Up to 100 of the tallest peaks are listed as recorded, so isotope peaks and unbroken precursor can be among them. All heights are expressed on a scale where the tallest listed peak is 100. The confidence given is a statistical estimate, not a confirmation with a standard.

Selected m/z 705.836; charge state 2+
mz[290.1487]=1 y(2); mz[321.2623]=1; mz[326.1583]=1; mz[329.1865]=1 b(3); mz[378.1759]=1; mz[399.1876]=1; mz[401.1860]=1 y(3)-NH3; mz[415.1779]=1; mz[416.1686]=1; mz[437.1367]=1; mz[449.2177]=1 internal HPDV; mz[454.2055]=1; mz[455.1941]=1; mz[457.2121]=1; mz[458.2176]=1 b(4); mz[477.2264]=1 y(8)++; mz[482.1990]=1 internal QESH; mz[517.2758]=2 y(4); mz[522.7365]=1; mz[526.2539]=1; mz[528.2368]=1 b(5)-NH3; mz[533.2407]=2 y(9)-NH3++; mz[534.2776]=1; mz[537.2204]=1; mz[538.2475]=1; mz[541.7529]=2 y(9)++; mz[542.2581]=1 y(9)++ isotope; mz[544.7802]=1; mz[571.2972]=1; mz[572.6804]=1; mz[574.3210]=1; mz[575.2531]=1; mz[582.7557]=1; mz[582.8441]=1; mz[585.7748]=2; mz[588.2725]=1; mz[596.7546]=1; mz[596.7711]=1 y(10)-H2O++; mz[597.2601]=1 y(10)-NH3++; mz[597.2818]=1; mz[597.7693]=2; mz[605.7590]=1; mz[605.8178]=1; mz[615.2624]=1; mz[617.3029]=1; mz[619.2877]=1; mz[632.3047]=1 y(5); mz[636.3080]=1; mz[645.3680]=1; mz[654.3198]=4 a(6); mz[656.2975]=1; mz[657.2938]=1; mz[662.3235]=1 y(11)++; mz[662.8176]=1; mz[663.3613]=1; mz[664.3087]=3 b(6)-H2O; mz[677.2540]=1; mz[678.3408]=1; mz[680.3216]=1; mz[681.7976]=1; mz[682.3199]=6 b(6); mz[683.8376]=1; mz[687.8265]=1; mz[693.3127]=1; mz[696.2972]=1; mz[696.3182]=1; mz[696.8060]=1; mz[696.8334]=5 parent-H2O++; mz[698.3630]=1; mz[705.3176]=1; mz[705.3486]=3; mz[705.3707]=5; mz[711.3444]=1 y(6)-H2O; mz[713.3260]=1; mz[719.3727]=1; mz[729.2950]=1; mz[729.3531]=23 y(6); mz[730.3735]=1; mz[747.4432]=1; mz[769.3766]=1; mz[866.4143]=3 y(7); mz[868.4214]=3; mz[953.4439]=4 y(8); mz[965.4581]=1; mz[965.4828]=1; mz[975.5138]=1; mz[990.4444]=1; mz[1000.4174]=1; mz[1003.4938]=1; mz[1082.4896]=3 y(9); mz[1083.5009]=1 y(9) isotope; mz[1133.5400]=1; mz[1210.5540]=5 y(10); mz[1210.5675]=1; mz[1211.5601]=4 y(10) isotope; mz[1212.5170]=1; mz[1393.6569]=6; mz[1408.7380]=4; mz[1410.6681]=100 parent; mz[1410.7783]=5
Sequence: SLQESHPDVQDR
Certainty: 99%
Molecular formula: C57H91N19O23
Monoisotopic mass: 1409.6535 Da

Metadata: The digest was prepared with trypsin. Acquired on timsTOF Pro.